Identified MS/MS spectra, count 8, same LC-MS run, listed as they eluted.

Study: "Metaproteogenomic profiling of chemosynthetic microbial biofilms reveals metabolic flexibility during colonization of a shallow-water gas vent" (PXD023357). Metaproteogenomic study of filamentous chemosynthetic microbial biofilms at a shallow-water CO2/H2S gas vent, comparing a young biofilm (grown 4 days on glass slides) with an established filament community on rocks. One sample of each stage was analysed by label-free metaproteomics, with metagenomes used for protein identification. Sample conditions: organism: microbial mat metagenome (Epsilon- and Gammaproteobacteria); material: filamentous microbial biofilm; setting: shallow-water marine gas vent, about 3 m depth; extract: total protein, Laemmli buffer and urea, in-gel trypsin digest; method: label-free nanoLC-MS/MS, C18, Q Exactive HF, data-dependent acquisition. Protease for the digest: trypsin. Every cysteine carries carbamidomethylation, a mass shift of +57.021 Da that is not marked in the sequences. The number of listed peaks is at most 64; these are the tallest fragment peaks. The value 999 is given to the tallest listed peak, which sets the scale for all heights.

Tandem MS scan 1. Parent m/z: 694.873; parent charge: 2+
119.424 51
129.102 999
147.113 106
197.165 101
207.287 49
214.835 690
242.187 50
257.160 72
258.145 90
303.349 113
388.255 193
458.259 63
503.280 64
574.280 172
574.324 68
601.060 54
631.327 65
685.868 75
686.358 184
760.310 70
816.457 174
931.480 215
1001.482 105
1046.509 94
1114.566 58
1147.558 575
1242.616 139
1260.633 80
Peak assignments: [(129.10, "y1-H2O"), (147.11, "y1"), (242.19, "b2"), (257.16, "y2-H2O"), (258.15, "y2-NH3"), (388.26, "y3"), (458.26, "b4"), (503.28, "y4"), (574.28, "y10++"), (574.32, "y5"), (685.87, "prec-H2O++"), (686.36, "prec-NH3++"), (816.46, "y7"), (931.48, "y8"), (1001.48, "b9"), (1046.51, "y9"), (1114.57, "b10"), (1147.56, "y10"), (1242.62, "b11"), (1260.63, "y11")]
Ranking:
  KITDDNKADLQK	confident, 99%
Modifications: none
Molecular formula: C58H101N17O22
Calculated mass: 1387.7307 Da

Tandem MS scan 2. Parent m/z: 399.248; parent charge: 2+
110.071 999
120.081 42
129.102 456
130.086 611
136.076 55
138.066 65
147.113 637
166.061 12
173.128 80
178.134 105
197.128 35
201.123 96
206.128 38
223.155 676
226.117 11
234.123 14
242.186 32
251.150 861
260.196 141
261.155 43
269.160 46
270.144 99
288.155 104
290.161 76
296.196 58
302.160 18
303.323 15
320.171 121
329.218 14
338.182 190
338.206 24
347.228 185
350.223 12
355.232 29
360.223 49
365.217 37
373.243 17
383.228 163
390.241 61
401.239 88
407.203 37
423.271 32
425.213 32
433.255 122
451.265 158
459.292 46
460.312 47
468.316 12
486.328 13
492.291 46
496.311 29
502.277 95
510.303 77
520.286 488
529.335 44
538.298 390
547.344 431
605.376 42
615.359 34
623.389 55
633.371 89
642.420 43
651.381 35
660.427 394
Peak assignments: [(110.07, "imm(H)"), (129.10, "y1-H2O"), (130.09, "y1-NH3"), (147.11, "y1"), (173.13, "int(LS-CO)"), (201.12, "int(LS)"), (223.16, "a2"), (242.19, "y2-H2O"), (251.15, "b2"), (260.20, "y2"), (270.14, "int(SLS-H2O)"), (288.16, "int(SLS)"), (320.17, "b3-H2O"), (329.22, "y3-H2O"), (338.18, "b3"), (347.23, "y3"), (390.24, "prec-H2O++"), (401.24, "int(LSLS)"), (423.27, "a4"), (433.26, "b4-H2O"), (451.27, "b4"), (460.31, "y4"), (510.30, "a5"), (520.29, "b5-H2O"), (529.34, "y5-H2O"), (538.30, "b5"), (547.34, "y5"), (623.39, "a6"), (633.37, "b6-H2O"), (642.42, "y6-H2O"), (651.38, "b6"), (660.43, "y6")]
Ranking:
  HLSLSIK	confident, 99%
Modifications: none
Molecular formula: C36H64N10O10
Calculated mass: 796.4807 Da

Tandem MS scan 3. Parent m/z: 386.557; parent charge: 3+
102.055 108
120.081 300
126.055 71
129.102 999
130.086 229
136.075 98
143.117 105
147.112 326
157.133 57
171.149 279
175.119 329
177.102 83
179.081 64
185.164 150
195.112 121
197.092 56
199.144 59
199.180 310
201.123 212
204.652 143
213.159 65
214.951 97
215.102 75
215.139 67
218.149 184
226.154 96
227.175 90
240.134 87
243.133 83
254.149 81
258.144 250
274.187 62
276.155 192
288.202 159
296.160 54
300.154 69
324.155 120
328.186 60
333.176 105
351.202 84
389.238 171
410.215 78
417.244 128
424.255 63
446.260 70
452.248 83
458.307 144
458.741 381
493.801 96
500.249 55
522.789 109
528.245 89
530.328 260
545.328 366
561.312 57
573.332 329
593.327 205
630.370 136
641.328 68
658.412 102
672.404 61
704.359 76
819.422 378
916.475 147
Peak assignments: [(102.06, "imm(E)"), (120.08, "imm(F)"), (129.10, "y1-H2O"), (130.09, "y1-NH3"), (147.11, "y1"), (258.14, "y2-H2O"), (276.16, "y2"), (324.16, "int(PPE)"), (389.24, "y3"), (410.22, "y7++"), (452.25, "int(KPPE)"), (458.74, "y8++"), (522.79, "y9++"), (528.25, "int(PPEGF)"), (593.33, "y5"), (641.33, "int(PPEGFL)"), (704.36, "y6-H2O"), (819.42, "y7"), (916.48, "y8")]
Ranking:
  IKPPEGFLEK	confident, 99%
Modifications: none
Molecular formula: C55H88N12O15
Calculated mass: 1156.6492 Da

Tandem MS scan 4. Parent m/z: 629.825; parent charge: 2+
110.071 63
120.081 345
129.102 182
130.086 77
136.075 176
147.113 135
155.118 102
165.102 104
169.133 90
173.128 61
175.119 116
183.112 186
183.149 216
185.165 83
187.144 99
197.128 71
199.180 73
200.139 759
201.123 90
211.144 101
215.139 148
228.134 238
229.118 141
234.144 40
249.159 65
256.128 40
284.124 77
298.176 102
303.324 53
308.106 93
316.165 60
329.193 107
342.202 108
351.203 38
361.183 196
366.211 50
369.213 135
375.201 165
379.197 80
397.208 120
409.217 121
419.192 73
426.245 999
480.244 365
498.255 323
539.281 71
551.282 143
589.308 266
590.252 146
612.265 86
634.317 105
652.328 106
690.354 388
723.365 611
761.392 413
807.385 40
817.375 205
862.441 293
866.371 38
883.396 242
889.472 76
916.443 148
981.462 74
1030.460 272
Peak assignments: [(136.08, "imm(Y)"), (175.12, "y1"), (256.13, "a3"), (284.12, "b3"), (329.19, "y3"), (369.21, "a4"), (379.20, "b4-H2O"), (397.21, "b4"), (409.22, "y4-NH3"), (426.25, "y4"), (480.24, "b5-H2O"), (498.26, "b5"), (551.28, "b6-H2O"), (589.31, "y5"), (652.33, "b7-H2O"), (690.35, "y6"), (761.39, "y7"), (862.44, "y8")]
Ranking:
  (-17.03)-QATLTATYPPGR	confident, 99%
Modifications: cyclisation to pyroglutamate on the N-terminus
Molecular formula: C56H87N15O18
Calculated mass: 1257.6354 Da

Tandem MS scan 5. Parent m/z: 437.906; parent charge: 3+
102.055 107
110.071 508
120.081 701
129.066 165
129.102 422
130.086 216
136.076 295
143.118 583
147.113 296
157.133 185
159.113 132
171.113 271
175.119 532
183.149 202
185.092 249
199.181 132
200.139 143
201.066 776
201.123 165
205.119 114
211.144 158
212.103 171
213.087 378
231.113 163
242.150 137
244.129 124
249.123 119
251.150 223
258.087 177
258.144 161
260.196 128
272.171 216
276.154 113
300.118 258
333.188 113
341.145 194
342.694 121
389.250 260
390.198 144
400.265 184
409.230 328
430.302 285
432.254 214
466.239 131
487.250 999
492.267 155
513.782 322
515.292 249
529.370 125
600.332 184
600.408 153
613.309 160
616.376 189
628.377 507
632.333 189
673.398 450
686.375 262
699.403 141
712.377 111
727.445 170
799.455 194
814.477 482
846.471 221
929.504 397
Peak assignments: [(102.06, "imm(E)"), (110.07, "imm(H)"), (120.08, "imm(F)"), (129.10, "y1-H2O"), (130.09, "y1-NH3"), (147.11, "y1"), (244.13, "y4++"), (258.14, "y2-H2O"), (276.15, "y2"), (341.15, "int(PNE)"), (390.20, "y3"), (466.24, "b4"), (487.25, "y4"), (492.27, "y8++"), (600.33, "y5"), (613.31, "b5"), (699.40, "y6"), (712.38, "b6"), (846.47, "y7")]
Ranking:
  TNLHFVLPNEK	confident, 99%
Modifications: none
Molecular formula: C60H94N16O17
Calculated mass: 1310.6983 Da
Looks chimeric with: GLIPDSVIDRPK (3+), giving b2 171.11, y3 400.27, y4 515.29, y5 628.38, y6 727.45, y7 814.48, y8 929.50

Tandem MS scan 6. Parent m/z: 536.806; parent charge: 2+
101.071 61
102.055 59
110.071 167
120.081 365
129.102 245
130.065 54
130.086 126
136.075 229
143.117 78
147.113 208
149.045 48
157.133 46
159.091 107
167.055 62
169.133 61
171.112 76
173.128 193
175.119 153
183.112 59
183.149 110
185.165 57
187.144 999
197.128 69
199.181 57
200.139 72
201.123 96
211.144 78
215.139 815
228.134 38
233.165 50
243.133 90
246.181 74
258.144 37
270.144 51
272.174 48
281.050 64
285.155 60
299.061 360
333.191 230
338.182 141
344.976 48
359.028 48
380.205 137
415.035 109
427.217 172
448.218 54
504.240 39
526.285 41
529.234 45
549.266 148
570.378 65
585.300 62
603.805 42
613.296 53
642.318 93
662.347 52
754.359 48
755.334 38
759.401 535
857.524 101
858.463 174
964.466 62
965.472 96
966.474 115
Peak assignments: [(129.10, "y1-H2O"), (130.09, "y1-NH3"), (147.11, "y1"), (159.09, "imm(W)"), (183.15, "int(PI-CO)"), (187.14, "a2"), (197.13, "b2-H2O"), (211.14, "int(PI)"), (215.14, "b2"), (333.19, "y2"), (380.21, "y6++"), (427.22, "int(PITD)"), (448.22, "y3"), (549.27, "y4"), (613.30, "int(PITDW)"), (662.35, "y5"), (759.40, "y6"), (858.46, "y7")]
Ranking:
  TIVPITDWK	confident, 99%
Modifications: none
Molecular formula: C51H81N11O14
Calculated mass: 1071.5964 Da

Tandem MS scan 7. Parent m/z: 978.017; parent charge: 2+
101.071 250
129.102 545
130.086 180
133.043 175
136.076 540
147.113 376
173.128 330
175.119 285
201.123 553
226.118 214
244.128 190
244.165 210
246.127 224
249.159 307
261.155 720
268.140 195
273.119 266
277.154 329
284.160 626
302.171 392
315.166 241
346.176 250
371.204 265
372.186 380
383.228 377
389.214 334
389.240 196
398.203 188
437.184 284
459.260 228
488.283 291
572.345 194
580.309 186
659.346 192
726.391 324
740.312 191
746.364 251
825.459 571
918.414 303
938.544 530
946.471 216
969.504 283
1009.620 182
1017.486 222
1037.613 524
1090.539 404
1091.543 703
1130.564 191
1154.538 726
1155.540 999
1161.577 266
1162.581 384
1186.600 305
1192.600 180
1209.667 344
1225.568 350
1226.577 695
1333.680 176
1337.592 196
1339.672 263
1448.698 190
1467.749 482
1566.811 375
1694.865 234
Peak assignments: [(101.07, "imm(Q)"), (129.10, "y1-H2O"), (130.09, "y1-NH3"), (136.08, "imm(Y)"), (147.11, "y1"), (244.13, "y2-NH3"), (261.16, "y2"), (268.14, "b2"), (371.20, "y3-H2O"), (372.19, "y3-NH3"), (389.21, "y3"), (459.26, "int(VPYV)"), (488.28, "y4"), (572.35, "int(PYVVI)"), (726.39, "b6"), (746.36, "y6"), (825.46, "b7"), (918.41, "y8"), (938.54, "b8"), (969.50, "prec-NH3++"), (1009.62, "a9"), (1017.49, "y9"), (1037.61, "b9"), (1130.56, "y10"), (1209.67, "b11"), (1467.75, "b13"), (1566.81, "b14"), (1694.87, "b15")]
Ranking:
  (-17.03)-QRVPYVVIVGDEEVQNK	confident, 99%
Modifications: cyclisation to pyroglutamate on the N-terminus
Molecular formula: C87H139N23O28
Calculated mass: 1954.0160 Da

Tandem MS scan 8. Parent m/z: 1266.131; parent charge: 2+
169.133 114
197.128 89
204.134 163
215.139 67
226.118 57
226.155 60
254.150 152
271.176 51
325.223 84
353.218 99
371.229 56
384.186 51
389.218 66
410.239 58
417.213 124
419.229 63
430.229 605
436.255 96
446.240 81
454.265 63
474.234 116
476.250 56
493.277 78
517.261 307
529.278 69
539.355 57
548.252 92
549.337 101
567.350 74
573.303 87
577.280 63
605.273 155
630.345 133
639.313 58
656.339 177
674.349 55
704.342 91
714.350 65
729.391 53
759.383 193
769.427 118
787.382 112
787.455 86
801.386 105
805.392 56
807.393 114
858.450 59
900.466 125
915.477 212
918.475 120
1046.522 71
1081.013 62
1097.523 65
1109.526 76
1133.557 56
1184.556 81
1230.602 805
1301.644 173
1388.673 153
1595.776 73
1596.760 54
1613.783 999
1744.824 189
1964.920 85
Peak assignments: [(197.13, "b2-H2O"), (204.13, "y2"), (215.14, "b2"), (226.12, "int(PQ)"), (254.15, "int(VGP)"), (353.22, "b4-H2O"), (371.23, "b4"), (384.19, "int(PQSA)"), (417.21, "int(PVGY)"), (430.23, "y4"), (517.26, "y5"), (539.36, "a6"), (548.25, "int(PVGYM)"), (549.34, "b6-H2O"), (567.35, "b6"), (630.35, "y6"), (759.38, "y7"), (769.43, "b8-H2O"), (807.39, "y16++"), (858.45, "y8"), (900.47, "b9-H2O"), (915.48, "y9"), (918.48, "b9"), (1046.52, "y10"), (1081.01, "y21++"), (1109.53, "y22++"), (1133.56, "y11"), (1301.64, "b13"), (1388.67, "y14"), (1595.78, "y16-H2O"), (1596.76, "y16-NH3"), (1613.78, "y16"), (1744.82, "y17"), (1964.92, "y19")]
Ranking:
  ITVGPVGYMPQSAPSMGVELSPEGK	confident, 99%
Modifications: none
Molecular formula: C111H179N27O36S2
Calculated mass: 2530.2447 Da